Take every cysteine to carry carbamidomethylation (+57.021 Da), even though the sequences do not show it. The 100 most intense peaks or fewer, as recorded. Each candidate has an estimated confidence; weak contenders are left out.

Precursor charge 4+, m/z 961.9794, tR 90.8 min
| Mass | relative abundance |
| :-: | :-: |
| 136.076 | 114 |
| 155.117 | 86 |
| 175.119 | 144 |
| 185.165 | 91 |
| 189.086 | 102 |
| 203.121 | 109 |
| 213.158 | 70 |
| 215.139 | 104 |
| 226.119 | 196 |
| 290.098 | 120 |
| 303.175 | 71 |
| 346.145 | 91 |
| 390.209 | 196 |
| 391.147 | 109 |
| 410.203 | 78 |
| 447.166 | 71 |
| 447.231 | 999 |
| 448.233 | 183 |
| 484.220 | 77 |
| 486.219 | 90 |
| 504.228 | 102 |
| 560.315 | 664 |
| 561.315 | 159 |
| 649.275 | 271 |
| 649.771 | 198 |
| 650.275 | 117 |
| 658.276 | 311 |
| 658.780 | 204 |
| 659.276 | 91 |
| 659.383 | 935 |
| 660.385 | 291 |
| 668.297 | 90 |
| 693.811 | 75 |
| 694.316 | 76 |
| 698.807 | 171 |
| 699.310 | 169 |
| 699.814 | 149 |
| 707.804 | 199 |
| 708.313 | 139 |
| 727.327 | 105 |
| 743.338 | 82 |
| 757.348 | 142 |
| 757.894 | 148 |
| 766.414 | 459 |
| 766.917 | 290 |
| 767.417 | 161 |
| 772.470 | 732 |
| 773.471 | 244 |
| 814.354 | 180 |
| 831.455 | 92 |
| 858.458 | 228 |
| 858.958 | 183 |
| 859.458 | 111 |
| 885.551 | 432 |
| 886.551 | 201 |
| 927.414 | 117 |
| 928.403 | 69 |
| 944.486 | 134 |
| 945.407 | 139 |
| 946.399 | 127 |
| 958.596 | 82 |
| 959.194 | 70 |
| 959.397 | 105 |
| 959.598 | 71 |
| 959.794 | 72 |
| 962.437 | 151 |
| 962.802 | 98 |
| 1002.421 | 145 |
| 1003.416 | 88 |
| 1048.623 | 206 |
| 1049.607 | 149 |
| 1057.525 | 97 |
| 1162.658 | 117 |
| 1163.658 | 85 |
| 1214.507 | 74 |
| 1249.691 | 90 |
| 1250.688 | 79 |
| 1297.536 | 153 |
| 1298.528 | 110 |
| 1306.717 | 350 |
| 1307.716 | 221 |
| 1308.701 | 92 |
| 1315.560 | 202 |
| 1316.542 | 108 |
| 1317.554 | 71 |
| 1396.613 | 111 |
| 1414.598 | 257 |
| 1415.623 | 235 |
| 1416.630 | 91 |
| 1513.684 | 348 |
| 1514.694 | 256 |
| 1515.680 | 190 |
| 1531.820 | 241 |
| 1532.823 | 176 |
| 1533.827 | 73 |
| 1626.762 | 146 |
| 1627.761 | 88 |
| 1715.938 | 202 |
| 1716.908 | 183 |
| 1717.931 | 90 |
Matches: {"VMDMLHSMGPDTVVITSSDLPSPQGSNYLIVLGSQR": "99%"}
Modifications: none
Formula: C165H270N44O55S3
Monoisotopic mass: 3843.8845 Da
Explained intensity: 79%
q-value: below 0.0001
From protein: Pyridoxal kinase (PDXK, O00764)
Residues: 171-206
Taxon: Homo sapiens
Fragment ions: imm Y 136.076; y1 175.119; internal VI-CO 185.165; internal TS 189.086; a2 203.121; internal VI 213.158; internal IT 215.139; internal PQ 226.119; internal SSD 290.098; y2 303.175; b3 346.145; y3 390.209; internal TSSD 391.147; internal PSPQ 410.203; y4 447.231; y4 isotope 448.233; y5 560.315; y5 isotope 561.315; b12-H2O++ 649.275; b12-H2O++ isotope 649.771; b12-H2O++ 2nd isotope 650.275; b12++ 658.276; b12++ isotope 658.780; y6 659.383; y6 isotope 660.385; b13-H2O++ 698.807; b13-H2O++ isotope 699.310; b13-H2O++ 2nd isotope 699.814; b13++ 707.804; b6 727.327; b14++ 757.348; y14-NH3++ 757.894; y14++ 766.414; y14++ isotope 766.917; y14++ 2nd isotope 767.417; y7 772.470; y7 isotope 773.471; b7 814.354; y16++ 858.458; y16++ isotope 858.958; y16++ 2nd isotope 859.458; y8 885.551; y8 isotope 886.551; b8 945.407; b9 1002.421; b9 isotope 1003.416; y9 1048.623; y10 1162.658; y10 isotope 1163.658; b11 1214.507; y11 1249.691; y11 isotope 1250.688; b12-H2O 1297.536; b12-H2O isotope 1298.528; y12 1306.717; y12 isotope 1307.716; b12 1315.560; b13-H2O 1396.613; b13 1414.598; b14 1513.684; b14 isotope 1514.694; y14 1531.820; y14 isotope 1532.823; y14 2nd isotope 1533.827; b15 1626.762; b15 isotope 1627.761

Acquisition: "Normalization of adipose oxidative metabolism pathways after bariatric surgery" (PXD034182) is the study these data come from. Organism: Homo sapiens. Sample conditions: material: subcutaneous abdominal adipose tissue; clinical group: morbid obesity; time: baseline (at surgery). The protease used was trypsin. Acquisition details: instrument Q Exactive HF, fragmentation HCD.